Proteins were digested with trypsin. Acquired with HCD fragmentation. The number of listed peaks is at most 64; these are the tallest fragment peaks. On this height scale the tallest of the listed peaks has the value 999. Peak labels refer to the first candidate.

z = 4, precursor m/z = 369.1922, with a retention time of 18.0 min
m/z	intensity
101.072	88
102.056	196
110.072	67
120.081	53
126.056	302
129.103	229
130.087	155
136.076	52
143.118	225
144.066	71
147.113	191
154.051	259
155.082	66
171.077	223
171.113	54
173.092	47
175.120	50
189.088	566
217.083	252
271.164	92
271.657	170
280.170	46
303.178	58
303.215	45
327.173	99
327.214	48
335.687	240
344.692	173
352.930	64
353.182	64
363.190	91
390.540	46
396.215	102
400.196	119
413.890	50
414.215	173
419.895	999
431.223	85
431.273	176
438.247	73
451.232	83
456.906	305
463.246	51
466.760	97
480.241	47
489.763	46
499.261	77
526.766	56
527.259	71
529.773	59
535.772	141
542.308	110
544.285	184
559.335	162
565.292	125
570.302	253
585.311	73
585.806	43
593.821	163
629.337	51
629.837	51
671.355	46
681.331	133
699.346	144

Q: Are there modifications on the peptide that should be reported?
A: No.

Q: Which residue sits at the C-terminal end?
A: Lysine, written K.

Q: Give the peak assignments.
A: {"419.895": "y(10)+++", "189.088": "a(2)", "217.083": "b(2)", "335.687": "y(5)-H2O++", "129.103": "y(1)-H2O", "143.118": "int(AV-CO)", "102.056": "imm. E", "147.113": "y(1)", "544.285": "y(8)++", "431.273": "y(3)", "344.692": "y(5)++", "271.657": "y(4)-NH3++", "593.821": "y(9)++", "559.335": "y(4)", "130.087": "y(1)-NH3", "535.772": "y(8)-NH3++", "400.196": "int(RQD)", "542.308": "y(4)-NH3", "396.215": "y(9)+++", "327.173": "b(6)-H2O++", "363.190": "y(8)+++", "101.072": "imm. Q", "499.261": "int(VRQD)", "585.311": "y(9)-NH3++", "171.113": "int(AV)", "629.837": "y(10)++ M+1", "629.337": "y(10)++", "327.214": "int(AVR)", "671.355": "b(6)", "280.170": "y(4)++", "303.215": "y(2)"}

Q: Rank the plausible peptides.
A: SEAVRQDEQQRK - 99%

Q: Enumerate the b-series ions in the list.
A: b2 and b6.